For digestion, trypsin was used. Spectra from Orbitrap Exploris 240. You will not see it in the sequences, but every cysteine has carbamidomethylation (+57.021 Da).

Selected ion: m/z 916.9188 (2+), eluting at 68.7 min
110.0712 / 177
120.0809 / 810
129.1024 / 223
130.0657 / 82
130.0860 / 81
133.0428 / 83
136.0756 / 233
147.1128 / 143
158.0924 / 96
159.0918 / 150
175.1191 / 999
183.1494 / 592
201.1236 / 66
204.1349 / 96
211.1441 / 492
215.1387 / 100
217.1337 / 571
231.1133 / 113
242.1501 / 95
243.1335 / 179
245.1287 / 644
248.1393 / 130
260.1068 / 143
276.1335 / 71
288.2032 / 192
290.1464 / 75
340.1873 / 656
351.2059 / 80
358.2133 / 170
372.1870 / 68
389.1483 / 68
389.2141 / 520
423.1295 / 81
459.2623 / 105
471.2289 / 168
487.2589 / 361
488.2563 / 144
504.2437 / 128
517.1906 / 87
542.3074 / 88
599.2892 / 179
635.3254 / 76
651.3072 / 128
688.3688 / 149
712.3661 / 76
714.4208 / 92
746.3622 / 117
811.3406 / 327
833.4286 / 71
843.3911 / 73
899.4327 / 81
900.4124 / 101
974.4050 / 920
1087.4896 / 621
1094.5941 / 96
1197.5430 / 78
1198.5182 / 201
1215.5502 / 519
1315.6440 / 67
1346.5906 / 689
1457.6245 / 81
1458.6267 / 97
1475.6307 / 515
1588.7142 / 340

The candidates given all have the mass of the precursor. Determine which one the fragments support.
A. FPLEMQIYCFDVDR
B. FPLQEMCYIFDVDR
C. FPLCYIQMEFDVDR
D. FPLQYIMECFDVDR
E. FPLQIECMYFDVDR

The peptide is FPLEMQIYCFDVDR (A). Number of matched b and y ions: 17 for A, 12 for B, 10 for C, 11 for D and 10 for E.

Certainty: 99%
Labelled peaks: 175.1191 = y1 +R | 290.1464 = y2 +D | 389.2141 = y3 +V | 504.2437 = y4 +D | 651.3072 = y5 +F | 811.3406 = y6 +C | 974.4050 = y7 +Y | 1087.4896 = y8 +I | 1215.5502 = y9 +Q | 1346.5906 = y10 +M | 1475.6307 = y11 +E | 1588.7142 = y12 +L | 843.3911 = y13++ +P | 245.1287 = b2 +FP | 358.2133 = b3 +L | 487.2589 = b4 +E | 746.3622 = b6 +MQ | 158.0924 = y1-NH3 | 372.1870 = y3-NH3 | 1197.5430 = y9-H2O | 1198.5182 = y9-NH3 | 1457.6245 = y11-H2O | 217.1337 = a2 | 459.2623 = a4 | 183.1494 = int(PL-CO) | 211.1441 = int(PL) | 215.1387 = int(LE-CO) | 242.1501 = int(QI) | 243.1335 = int(LE) | 260.1068 = int(MQ) | 340.1873 = int(PLE) | 389.1483 = int(EMQ) | 471.2289 = int(PLEM) | 599.2892 = int(PLEMQ) | 712.3661 = int(PLEMQI) | 120.0809 = immonium F | 133.0428 = immonium C(cam) | 136.0756 = immonium Y | 1458.6267 = y11-H2O iso1